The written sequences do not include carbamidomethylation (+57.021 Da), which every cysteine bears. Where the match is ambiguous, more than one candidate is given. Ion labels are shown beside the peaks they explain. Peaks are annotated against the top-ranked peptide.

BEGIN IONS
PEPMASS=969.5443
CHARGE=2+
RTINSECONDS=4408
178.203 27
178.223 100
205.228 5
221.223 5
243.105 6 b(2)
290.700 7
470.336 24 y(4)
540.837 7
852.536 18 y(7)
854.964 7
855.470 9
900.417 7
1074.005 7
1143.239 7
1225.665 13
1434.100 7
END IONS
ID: NQLSSQK[GG]SVPWVPILK, low, 60%; or other, low, 40%
Neutral mass: 1937.074 Da

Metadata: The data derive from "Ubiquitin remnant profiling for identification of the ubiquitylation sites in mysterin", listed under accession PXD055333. The biological source of the sample is Homo sapiens. Sample conditions: strain: HEK293T; material: cells; genotype: mysterin wild type overexpression; extract: K-ε-GG ubiquitin remnant peptide enrichment. Digestion was done with trypsin. For these measurements the instrument was Orbitrap Fusion Lumos and fragmentation was done by HCD.